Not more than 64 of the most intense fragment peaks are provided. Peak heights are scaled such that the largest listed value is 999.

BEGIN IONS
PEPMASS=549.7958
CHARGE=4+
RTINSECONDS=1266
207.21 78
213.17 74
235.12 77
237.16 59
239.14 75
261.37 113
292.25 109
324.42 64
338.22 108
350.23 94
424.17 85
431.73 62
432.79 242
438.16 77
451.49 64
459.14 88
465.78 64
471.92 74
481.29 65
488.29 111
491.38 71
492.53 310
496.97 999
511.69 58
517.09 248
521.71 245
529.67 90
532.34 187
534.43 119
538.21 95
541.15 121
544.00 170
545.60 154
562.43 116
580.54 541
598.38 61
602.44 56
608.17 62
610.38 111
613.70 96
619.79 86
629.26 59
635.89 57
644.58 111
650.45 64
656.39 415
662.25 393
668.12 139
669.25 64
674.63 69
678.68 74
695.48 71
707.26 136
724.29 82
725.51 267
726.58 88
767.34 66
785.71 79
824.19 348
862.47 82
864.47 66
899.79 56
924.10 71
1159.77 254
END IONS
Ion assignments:
261.37: y2
610.38: y4
725.51: y5
862.47: y6
1159.77: y9
580.54: y9++
644.58: y10++
824.19: y13++
924.10: y15++
662.25: y16+++
350.23: b3
451.49: b4
324.42: b6++
668.12: b12++
656.39: y16-H2O+++
424.17: y3 or y10-H2O+++
545.60: parent-H2O++++
726.58: y5 iso1
Call: IVHTVPVYKPTVHDWYNK
ID confidence: high
Mods: none | Formula: C105H154N26O26 | Mass error: +0.6 ppm | Cleavages seen: 11 of 17 | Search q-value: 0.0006 | Protein's organism: Caenorhabditis elegans | Order taken from the database: I1-V2, V7-Y8, P10-V12, W15-Y16, N17-K18

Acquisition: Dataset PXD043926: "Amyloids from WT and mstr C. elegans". Species sampled: Caenorhabditis elegans. Experimental condition: strain: N2; genotype: wild type; material: whole worms; time: young adult; extract: amyloid enrichment (water-recovered, NaCl-precipitated insoluble fraction). Digestion of the proteins employed trypsin. These are HCD spectra acquired on Orbitrap Fusion Lumos. The fragment scans are low resolution (about ±0.5 m/z).